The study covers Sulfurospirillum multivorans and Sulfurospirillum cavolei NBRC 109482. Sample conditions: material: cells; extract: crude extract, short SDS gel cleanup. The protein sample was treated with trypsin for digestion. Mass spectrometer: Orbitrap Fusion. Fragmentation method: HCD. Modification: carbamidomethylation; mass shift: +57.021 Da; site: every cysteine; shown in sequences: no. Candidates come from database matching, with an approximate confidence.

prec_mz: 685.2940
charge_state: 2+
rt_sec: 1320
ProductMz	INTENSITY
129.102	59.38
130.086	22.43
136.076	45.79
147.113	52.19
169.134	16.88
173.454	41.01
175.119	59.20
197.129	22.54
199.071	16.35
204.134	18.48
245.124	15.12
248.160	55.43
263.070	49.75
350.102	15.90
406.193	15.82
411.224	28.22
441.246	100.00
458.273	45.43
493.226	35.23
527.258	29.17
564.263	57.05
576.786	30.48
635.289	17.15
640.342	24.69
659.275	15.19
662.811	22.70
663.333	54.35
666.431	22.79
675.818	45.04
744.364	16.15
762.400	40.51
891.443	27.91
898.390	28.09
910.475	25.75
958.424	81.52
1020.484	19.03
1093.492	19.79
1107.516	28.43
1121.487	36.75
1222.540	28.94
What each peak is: 147.113 = y(1) +K, 204.134 = y(2) +G, 406.193 = y(4) +SD, 493.226 = y(5) +S, 564.263 = y(6) +A, 663.333 = y(7) +V, 762.400 = y(8) +V, 891.443 = y(9) +E, 1020.484 = y(10) +E, 1107.516 = y(11) +S, 1222.540 = y(12) +D, 263.070 = b(2) +M(ox)D, 350.102 = b(3) +S, 129.102 = y(1)-H2O, 130.086 = y(1)-NH3, 199.071 = b(2)-CH4SO
Best candidate: M(ox)DSEEVVASSDGK
Estimated confidence: 99%
Mods: oxidation on M1
Calculated monoisotopic mass: 1368.5715 Da
Matched intensity: 39%
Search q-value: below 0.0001
Species: Sulfurospirillum multivorans
Neutral mass: 1368.573 Da
Stretches of unproven order: S10-D11